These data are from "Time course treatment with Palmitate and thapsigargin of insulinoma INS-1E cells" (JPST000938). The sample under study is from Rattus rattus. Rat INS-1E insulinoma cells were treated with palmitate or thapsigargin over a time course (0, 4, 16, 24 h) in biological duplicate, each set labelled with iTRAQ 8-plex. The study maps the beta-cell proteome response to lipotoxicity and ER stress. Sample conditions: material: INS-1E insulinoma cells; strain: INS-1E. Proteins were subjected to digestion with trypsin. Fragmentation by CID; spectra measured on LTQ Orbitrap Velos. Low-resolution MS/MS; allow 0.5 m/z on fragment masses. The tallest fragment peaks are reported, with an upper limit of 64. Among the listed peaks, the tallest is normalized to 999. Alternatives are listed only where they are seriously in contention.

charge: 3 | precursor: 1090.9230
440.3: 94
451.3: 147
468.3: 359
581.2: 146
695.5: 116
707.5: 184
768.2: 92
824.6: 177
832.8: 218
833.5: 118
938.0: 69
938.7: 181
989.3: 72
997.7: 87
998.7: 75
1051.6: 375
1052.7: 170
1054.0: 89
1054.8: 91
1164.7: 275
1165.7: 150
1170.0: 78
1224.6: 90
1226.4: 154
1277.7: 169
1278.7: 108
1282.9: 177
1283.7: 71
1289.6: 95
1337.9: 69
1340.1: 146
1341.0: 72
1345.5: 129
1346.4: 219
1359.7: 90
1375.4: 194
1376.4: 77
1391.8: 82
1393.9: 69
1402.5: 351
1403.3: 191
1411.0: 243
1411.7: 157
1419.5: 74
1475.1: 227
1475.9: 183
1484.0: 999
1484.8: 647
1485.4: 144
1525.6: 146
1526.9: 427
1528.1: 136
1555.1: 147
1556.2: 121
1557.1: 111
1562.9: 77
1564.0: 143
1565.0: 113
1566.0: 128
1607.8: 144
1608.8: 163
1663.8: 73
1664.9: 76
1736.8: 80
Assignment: (itraq8)-YINENLIINTDELGRDC(cam)LINAAK(itraq8)
Conf.: 0.99
Elemental formula: C128[13C]14H236N38[15N]2O45S
Precursor error: -2.1 ppm
Intensity explained: 47%
Bond coverage: 16 of 22
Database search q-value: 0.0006
Order taken from the database: I2-N3, T10-D11, L13-C17
Peak identities: 440.3: a1, 451.3: y1, 468.3: b1, 695.5: b3, 707.5: y4, 768.2: y11 2+, 824.6: b4, 832.8: y12 2+, 938.7: b5, 997.7: y15 2+, 1051.6: b6, 1052.7: b6 isotope, 1054.0: y16 2+, 1164.7: b7, 1165.7: b7 isotope, 1170.0: b17 2+, 1224.6: y19 2+, 1226.4: b18 2+, 1277.7: b8, 1278.7: b8 isotope, 1282.9: b19 2+, 1340.1: b20 2+, 1375.4: b21 2+, 1391.8: b9, 1402.5: y22 2+, 1411.0: b22 2+, 1607.8: b11, 1608.8: b11 isotope, 1663.8: y12, 1664.9: y12 isotope, 1736.8: b12